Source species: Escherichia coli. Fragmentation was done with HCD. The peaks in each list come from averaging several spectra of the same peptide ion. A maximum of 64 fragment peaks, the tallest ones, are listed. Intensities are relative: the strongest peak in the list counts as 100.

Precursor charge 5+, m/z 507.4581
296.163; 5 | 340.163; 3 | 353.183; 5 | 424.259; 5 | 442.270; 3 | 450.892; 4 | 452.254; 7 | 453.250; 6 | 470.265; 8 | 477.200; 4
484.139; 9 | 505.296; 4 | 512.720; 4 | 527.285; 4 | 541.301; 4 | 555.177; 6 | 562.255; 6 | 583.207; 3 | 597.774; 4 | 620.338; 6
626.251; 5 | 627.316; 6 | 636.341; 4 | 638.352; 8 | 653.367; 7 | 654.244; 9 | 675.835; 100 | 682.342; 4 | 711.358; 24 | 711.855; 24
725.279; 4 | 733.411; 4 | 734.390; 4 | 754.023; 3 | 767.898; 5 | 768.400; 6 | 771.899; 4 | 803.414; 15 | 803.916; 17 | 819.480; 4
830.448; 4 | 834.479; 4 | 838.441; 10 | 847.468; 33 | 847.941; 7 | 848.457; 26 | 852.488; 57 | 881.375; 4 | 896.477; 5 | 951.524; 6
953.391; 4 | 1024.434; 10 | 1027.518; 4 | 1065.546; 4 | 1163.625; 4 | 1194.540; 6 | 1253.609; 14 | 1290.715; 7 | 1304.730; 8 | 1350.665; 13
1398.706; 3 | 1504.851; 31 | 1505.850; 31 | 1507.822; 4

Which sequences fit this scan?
{"ELAGVAGC(cam)AVAIAPPEMYIDMAKR": "99%"}

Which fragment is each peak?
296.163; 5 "b3-H2O" | 340.163; 3 "?" | 353.183; 5 "b4-H2O" | 424.259; 5 "?" | 442.270; 3 "a5" | 450.892; 4 "y11 3+" | 452.254; 7 "b5-H2O" | 453.250; 6 "?" | 470.265; 8 "b5" | 477.200; 4 "?"
484.139; 9 "?" | 505.296; 4 "y4" | 512.720; 4 "?" | 527.285; 4 "?" | 541.301; 4 "b6" | 555.177; 6 "?" | 562.255; 6 "?" | 583.207; 3 "?" | 597.774; 4 "?" | 620.338; 6 "?"
626.251; 5 "?" | 627.316; 6 "y10 2+" | 636.341; 4 "?" | 638.352; 8 "?" | 653.367; 7 "?" | 654.244; 9 "?" | 675.835; 100 "y11 2+" | 682.342; 4 "?" | 711.358; 24 "y12 2+" | 711.855; 24 "y12 2+ iso1"
725.279; 4 "?" | 733.411; 4 "y6" | 734.390; 4 "?" | 754.023; 3 "?" | 767.898; 5 "y13 2+" | 768.400; 6 "y13 2+ iso1" | 771.899; 4 "?" | 803.414; 15 "y14 2+" | 803.916; 17 "y14 2+ iso1" | 819.480; 4 "?"
830.448; 4 "?" | 834.479; 4 "?" | 838.441; 10 "?" | 847.468; 33 "?" | 847.941; 7 "?" | 848.457; 26 "?" | 852.488; 57 "?" | 881.375; 4 "?" | 896.477; 5 "y7" | 951.524; 6 "?"
953.391; 4 "?" | 1024.434; 10 "?" | 1027.518; 4 "y8" | 1065.546; 4 "?" | 1163.625; 4 "?" | 1194.540; 6 "?" | 1253.609; 14 "y10" | 1290.715; 7 "?" | 1304.730; 8 "?" | 1350.665; 13 "y11"
1398.706; 3 "?" | 1504.851; 31 "?" | 1505.850; 31 "?" | 1507.822; 4 "?"